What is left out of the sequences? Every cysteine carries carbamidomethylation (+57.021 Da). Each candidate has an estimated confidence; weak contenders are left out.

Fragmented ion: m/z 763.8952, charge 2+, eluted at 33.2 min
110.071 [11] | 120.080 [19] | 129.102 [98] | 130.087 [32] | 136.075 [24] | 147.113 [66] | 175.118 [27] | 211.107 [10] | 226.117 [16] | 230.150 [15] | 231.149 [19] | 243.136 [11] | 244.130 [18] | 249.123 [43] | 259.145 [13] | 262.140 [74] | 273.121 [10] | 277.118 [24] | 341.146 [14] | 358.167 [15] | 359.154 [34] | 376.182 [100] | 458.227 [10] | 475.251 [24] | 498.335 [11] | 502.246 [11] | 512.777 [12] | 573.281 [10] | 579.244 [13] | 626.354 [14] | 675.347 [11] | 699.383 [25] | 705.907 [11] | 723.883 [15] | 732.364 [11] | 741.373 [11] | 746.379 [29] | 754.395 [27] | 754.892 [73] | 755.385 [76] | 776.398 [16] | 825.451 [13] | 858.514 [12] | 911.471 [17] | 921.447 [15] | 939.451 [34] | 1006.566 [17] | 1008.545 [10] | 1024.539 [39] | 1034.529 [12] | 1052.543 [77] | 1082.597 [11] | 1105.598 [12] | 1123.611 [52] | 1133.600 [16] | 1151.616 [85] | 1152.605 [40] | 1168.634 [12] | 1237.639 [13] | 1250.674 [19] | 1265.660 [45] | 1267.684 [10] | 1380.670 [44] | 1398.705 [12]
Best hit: EFLERTYLVNDK
Confidence: confident, 99%
PTMs: none
Theoretical neutral mass: 1525.7777 Da
Backbone bonds with an ion: 10 of 11
Neutral mass: 1525.776 Da
Residues the ladder does not order: L3-E4
Ions assigned:
* 147.113 = y1+ +K
* 262.140 = y2+ +D
* 376.182 = y3+ +N
* 475.251 = y4+ +V
* 1008.545 = y8+
* 1250.674 = y10+ +LE
* 699.383 = y11++ +F
* 277.118 = b2+ +EF
* 675.347 = b5+ +LER
* 776.398 = b6+ +T
* 939.451 = b7+ +Y
* 1052.543 = b8+ +L
* 1151.616 = b9+ +V
* 1265.660 = b10+ +N
* 1380.670 = b11+ +D
* 129.102 = y1-H2O+
* 130.087 = y1-NH3+
* 244.130 = y2-H2O+
* 358.167 = y3-H2O+
* 359.154 = y3-NH3+
* 458.227 = y4-NH3+
* 921.447 = b7-H2O+
* 1034.529 = b8-H2O+
* 1133.600 = b9-H2O+
* 249.123 = a2+
* 1024.539 = a8+
* 1123.611 = a9+
* 754.892 = prec-H2O++
* 755.385 = prec-NH3++
* 243.136 = internal LE
* 120.080 = Imm-F
* 136.075 = Imm-Y

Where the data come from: The sample: run type: standard. The spectra were recorded with HCD fragmentation. These are synthetic peptides, not a digest.